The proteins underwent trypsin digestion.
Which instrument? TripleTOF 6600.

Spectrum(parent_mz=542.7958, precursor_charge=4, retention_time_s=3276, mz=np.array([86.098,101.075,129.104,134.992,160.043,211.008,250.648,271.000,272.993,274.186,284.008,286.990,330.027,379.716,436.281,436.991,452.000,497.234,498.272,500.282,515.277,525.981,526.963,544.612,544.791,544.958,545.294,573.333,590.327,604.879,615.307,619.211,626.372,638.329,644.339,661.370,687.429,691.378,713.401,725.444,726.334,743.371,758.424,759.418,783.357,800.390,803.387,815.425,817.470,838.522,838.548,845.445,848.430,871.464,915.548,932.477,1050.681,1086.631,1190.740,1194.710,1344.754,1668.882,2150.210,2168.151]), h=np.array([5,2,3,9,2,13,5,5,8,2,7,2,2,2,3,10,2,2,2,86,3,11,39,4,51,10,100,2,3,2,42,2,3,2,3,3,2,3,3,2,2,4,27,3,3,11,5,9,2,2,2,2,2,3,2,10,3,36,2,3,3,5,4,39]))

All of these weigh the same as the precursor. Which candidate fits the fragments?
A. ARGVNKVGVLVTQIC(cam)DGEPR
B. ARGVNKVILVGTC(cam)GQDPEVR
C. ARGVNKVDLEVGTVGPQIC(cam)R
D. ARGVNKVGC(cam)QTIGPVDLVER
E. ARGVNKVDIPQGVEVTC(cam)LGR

Candidate B: ARGVNKVILVGTC(cam)GQDPEVR.

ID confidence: 0.99
Peak labels: 274.186 (y2); 500.282 (y4); 250.648 (y4++); 615.307 (y5); 743.371 (y6); 800.390 (y7); 498.272 (b5); 626.372 (b6); 725.444 (b7); 838.522 (b8); 1050.681 (b10); 604.879 (b12++); 713.401 (b14++); 1668.882 (b16); 726.334 (y6-NH3); 783.357 (y7-NH3); 1190.740 (b12-H2O); 2168.151 (prec); 86.098 (imm. L/I)